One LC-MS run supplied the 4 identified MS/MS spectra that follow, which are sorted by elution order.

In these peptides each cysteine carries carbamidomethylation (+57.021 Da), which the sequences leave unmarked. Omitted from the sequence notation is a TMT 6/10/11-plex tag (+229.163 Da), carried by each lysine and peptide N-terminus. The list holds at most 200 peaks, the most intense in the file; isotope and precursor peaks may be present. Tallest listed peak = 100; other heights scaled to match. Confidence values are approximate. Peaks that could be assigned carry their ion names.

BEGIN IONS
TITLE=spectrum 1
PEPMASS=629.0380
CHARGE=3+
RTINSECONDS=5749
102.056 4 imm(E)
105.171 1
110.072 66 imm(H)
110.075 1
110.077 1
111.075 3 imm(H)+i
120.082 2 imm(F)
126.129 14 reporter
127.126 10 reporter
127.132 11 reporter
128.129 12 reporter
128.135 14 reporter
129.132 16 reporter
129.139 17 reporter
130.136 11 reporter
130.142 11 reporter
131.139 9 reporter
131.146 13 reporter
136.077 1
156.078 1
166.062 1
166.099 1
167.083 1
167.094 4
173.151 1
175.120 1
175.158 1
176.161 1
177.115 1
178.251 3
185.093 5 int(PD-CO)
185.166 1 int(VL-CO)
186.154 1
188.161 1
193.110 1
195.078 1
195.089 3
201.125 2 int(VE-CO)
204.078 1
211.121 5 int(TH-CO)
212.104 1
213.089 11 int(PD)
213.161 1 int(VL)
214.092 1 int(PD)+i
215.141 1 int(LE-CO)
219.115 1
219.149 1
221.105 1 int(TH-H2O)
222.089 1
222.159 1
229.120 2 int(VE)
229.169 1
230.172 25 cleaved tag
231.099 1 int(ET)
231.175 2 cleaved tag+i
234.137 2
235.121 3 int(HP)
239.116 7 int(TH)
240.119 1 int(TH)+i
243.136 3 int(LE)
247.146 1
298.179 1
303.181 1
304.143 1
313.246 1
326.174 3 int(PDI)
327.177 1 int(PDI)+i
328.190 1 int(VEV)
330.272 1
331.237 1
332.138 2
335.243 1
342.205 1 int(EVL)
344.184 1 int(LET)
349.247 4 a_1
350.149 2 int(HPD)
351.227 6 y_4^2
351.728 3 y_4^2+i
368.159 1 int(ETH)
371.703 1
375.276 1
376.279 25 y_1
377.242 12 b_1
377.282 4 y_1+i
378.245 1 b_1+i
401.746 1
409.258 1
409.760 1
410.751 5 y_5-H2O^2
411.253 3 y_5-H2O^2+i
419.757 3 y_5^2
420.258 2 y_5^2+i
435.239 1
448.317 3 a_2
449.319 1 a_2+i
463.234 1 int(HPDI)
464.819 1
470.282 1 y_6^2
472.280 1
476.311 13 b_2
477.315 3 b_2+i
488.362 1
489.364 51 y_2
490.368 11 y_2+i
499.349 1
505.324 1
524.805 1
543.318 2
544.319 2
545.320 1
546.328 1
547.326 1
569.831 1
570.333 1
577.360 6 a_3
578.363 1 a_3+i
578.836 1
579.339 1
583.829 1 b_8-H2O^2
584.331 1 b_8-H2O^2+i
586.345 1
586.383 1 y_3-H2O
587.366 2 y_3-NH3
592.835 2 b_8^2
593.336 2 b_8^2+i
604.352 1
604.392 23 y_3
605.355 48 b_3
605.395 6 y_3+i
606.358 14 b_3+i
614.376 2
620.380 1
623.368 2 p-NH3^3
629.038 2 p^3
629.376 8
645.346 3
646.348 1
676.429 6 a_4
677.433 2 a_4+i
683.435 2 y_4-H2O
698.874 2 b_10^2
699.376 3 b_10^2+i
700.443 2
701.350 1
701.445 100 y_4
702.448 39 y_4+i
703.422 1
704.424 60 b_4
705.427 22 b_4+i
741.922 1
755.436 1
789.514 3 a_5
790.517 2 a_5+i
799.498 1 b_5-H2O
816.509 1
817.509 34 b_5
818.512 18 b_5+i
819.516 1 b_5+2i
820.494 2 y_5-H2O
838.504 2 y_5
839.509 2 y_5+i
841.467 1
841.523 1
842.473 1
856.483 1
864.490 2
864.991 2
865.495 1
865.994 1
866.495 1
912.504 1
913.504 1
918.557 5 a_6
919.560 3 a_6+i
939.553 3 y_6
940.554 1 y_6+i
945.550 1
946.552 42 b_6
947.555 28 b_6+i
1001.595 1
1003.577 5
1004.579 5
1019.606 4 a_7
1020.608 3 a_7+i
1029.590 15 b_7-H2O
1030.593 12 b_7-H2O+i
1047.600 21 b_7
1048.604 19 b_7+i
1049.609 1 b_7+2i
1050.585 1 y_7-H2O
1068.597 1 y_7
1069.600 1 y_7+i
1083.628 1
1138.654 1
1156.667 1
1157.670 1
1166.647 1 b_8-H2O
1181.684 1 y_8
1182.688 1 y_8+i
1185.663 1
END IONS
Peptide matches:
1) FVEVLETHPDIK - firm, 99%
Backbone bonds with an ion: 11 of 11 | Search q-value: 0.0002

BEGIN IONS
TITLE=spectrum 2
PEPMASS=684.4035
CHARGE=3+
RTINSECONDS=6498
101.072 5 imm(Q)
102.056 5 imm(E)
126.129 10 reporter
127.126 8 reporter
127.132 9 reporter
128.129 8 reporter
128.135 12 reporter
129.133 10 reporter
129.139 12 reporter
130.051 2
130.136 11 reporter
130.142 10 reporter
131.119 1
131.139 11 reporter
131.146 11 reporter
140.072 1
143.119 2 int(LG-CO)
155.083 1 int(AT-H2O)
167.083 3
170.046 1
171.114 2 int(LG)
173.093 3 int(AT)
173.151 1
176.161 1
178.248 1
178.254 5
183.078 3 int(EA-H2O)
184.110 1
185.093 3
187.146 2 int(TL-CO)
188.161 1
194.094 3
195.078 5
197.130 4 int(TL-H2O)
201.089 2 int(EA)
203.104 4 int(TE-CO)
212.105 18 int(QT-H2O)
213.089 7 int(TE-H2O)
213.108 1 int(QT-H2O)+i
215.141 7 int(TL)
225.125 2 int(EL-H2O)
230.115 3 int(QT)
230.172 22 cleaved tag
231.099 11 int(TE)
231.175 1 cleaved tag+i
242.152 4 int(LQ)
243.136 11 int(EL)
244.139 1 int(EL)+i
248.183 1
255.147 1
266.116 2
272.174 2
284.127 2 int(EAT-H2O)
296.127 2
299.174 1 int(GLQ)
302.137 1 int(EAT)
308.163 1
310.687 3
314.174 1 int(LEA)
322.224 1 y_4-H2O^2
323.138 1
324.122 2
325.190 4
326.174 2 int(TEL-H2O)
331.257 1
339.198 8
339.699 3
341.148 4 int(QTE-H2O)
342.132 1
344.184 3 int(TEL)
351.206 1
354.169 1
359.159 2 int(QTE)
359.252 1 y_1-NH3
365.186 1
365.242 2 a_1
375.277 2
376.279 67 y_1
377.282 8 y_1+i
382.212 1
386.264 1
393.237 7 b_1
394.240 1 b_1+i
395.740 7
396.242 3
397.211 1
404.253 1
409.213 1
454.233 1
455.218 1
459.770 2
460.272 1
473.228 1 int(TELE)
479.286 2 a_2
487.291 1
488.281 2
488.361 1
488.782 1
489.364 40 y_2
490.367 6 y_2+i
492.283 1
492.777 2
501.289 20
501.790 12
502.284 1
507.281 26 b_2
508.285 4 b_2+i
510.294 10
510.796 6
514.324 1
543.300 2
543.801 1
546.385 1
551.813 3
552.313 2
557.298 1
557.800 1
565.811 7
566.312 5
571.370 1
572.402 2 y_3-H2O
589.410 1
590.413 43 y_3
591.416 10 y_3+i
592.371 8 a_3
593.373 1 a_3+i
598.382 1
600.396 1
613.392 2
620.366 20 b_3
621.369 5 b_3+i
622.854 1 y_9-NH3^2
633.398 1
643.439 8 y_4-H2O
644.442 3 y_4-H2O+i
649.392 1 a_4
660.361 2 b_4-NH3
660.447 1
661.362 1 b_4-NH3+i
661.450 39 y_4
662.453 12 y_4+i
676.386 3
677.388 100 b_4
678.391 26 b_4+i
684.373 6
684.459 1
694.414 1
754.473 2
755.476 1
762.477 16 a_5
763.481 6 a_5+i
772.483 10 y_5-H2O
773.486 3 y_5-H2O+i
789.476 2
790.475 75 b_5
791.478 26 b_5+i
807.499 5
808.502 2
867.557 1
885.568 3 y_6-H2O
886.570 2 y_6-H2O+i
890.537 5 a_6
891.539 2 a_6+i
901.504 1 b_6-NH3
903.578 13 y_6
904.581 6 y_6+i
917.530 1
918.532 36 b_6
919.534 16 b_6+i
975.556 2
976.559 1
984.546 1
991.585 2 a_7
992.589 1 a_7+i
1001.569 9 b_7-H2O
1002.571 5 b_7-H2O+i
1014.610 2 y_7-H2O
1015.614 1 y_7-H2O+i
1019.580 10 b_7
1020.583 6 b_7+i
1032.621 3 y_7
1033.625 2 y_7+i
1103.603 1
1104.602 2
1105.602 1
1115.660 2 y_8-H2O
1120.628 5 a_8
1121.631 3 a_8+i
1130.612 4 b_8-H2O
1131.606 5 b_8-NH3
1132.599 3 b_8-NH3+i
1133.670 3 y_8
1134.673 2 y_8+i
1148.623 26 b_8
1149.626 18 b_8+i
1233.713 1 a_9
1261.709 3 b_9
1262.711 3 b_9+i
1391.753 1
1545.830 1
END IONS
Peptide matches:
1) YNLGLQTELEATLK - firm, 99%
Backbone bonds with an ion: 13 of 13 | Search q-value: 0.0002

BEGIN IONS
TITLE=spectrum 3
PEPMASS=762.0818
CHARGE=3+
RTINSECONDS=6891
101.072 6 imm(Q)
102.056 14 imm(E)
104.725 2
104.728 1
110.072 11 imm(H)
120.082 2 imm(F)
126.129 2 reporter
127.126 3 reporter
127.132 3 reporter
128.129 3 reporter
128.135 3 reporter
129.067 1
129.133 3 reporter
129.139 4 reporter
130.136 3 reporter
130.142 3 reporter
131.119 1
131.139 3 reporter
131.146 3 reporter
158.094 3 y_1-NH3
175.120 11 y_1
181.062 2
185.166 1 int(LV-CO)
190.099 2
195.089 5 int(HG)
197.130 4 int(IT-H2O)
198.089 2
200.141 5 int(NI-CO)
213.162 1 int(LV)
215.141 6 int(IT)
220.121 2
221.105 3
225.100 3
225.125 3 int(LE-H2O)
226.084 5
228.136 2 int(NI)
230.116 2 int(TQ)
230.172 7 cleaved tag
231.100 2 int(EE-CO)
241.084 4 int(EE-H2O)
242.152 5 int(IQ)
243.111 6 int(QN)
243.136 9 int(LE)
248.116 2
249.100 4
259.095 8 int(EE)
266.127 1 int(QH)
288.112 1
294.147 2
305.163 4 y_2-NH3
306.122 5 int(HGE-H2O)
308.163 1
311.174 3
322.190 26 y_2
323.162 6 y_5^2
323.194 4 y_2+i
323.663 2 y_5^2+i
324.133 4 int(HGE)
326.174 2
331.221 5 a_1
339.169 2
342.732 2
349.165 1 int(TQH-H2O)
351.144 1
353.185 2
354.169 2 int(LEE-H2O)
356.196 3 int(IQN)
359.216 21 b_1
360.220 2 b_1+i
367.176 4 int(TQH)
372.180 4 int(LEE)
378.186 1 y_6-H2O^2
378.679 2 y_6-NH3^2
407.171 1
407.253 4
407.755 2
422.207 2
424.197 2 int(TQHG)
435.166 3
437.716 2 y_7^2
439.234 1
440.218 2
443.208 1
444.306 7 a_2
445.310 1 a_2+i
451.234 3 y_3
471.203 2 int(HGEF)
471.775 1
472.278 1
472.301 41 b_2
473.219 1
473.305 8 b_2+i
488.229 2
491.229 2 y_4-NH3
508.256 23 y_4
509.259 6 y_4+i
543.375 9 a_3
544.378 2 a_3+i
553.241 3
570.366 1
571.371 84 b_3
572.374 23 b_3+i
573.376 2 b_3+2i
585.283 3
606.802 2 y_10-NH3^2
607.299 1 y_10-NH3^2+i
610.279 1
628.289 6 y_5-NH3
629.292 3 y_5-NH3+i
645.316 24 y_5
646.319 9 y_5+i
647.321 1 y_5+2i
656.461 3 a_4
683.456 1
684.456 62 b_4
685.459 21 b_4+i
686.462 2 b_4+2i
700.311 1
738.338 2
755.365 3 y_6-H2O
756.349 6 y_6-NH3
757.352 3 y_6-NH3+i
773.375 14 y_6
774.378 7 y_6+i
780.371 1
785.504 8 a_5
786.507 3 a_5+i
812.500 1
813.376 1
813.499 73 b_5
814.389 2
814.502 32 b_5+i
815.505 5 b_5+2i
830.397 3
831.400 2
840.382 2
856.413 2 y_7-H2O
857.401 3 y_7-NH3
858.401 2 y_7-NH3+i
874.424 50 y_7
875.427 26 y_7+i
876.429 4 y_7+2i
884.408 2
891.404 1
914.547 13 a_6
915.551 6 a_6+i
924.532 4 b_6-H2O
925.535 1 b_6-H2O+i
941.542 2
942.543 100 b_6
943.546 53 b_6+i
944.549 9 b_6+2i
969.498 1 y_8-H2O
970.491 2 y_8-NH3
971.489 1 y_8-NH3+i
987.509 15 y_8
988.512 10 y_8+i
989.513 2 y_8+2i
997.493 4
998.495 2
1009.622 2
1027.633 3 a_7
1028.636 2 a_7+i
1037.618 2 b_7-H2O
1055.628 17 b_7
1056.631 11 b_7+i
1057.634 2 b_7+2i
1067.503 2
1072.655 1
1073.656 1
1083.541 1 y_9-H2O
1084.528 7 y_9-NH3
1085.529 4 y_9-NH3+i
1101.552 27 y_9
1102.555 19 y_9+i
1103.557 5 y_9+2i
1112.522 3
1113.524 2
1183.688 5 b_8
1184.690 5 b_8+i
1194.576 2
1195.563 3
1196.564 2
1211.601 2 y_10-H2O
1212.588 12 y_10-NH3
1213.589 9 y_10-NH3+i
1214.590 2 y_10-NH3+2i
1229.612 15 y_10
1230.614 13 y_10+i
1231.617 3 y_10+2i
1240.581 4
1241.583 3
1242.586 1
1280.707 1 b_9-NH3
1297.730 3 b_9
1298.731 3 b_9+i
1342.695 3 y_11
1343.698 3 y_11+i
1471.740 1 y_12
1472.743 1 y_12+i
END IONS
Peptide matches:
1) ELVLEEIQNITQHGEFR - firm, 99%
Backbone bonds with an ion: 16 of 16 | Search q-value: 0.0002

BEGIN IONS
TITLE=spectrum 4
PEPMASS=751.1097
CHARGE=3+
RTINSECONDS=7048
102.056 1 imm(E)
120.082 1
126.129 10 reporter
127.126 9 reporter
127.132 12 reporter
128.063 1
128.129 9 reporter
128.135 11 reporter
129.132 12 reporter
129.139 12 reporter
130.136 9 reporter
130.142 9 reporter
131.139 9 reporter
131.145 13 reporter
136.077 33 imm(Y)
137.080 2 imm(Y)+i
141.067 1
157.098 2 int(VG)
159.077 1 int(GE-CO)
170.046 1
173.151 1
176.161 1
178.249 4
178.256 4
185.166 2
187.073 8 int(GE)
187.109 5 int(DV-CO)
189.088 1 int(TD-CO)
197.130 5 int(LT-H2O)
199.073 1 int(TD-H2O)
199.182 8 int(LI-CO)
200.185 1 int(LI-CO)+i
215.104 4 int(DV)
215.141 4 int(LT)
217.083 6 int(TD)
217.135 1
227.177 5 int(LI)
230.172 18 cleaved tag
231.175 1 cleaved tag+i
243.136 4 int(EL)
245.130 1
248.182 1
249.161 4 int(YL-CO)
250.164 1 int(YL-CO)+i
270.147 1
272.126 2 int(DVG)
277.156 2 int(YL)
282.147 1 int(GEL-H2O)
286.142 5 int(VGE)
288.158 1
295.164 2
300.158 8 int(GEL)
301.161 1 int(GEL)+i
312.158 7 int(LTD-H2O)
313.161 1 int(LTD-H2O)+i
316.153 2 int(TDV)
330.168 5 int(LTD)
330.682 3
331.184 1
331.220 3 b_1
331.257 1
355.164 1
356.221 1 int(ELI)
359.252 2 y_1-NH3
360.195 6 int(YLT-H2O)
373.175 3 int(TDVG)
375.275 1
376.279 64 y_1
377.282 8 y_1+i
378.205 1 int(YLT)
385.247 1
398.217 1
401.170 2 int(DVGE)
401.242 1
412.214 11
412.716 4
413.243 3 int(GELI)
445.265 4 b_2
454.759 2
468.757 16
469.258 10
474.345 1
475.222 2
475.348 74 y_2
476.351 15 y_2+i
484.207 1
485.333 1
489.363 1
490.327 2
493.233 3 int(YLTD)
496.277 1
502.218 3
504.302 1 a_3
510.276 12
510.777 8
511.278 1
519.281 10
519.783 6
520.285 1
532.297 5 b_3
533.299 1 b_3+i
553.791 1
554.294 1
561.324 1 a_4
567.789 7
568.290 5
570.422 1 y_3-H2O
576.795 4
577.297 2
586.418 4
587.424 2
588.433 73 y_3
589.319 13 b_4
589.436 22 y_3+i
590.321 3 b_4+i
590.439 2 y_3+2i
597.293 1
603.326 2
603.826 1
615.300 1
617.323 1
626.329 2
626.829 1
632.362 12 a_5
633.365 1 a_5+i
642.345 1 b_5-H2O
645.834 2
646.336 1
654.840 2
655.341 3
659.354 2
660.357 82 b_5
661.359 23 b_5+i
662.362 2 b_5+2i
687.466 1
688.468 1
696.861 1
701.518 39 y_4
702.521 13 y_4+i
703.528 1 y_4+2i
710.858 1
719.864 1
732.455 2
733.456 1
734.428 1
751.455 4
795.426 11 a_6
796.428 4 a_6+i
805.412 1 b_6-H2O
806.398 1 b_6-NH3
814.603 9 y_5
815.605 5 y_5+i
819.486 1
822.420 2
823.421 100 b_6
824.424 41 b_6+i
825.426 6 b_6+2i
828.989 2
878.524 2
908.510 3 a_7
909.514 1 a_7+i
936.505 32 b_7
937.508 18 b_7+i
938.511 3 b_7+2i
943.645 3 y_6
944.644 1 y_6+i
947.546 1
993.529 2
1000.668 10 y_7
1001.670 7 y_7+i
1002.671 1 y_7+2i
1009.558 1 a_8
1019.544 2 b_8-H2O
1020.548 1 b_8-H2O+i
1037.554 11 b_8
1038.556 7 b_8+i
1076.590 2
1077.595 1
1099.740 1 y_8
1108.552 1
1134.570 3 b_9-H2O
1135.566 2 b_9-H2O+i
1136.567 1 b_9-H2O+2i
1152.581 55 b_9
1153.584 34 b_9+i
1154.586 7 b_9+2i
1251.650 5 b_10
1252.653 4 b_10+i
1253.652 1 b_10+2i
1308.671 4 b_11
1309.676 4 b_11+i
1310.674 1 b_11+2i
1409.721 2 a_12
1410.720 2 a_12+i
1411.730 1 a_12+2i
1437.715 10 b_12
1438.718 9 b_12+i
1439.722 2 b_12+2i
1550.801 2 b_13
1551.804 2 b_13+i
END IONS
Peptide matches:
1) TNSGAYLTDVGELIIVK - firm, 99%
Backbone bonds with an ion: 16 of 16 | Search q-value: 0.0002

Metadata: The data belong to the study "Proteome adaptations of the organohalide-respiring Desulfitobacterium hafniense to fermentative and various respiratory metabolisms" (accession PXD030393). Sample from Desulfitobacterium hafniense DCB-2. Recorded for this sample: strain: DCB-2; material: cells; extract: OFF-Gel peptide fraction; fraction: 02. Enzyme: trypsin. Instrument used: Orbitrap Fusion Lumos. Fragmentation used: HCD.